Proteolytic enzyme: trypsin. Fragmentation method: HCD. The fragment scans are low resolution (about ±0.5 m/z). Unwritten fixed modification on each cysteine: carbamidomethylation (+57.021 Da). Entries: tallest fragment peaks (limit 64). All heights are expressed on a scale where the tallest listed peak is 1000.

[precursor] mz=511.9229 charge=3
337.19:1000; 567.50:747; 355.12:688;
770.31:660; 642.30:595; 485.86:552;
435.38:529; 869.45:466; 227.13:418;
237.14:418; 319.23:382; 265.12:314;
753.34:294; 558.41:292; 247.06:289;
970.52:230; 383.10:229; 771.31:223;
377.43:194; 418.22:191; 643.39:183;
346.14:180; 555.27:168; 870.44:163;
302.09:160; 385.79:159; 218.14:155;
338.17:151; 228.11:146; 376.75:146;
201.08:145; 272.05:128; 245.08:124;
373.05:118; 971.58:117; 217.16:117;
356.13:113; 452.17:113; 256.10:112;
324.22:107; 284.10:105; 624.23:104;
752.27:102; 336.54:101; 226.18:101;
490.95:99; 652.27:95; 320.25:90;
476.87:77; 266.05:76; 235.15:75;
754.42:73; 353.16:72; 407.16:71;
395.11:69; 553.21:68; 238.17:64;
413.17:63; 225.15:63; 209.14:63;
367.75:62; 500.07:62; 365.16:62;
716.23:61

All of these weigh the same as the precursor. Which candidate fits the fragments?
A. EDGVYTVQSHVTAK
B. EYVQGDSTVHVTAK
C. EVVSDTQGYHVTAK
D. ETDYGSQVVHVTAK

Selected: A, EDGVYTVQSHVTAK. Matching the b and y ions to the spectrum gives 16 for A, 6 for B, 7 for C and 10 for D.

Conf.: confident
What each peak is:
mz,ion
201.08,y2-NH3 or b4²⁺
218.14,y2
245.08,b2
284.10,b3-H2O
302.09,b3
319.23,y3
383.10,b4-H2O or b7²⁺
385.79,y7²⁺
418.22,y4
435.38,y8²⁺
476.87,y9-H2O²⁺
485.86,y9²⁺
555.27,y5
567.50,y10²⁺
642.30,y6
643.39,y6+i
753.34,y7-NH3
754.42,y7-NH3+i
770.31,y7
771.31,y7+i
869.45,y8
870.44,y8+i
970.52,y9
971.58,y9+i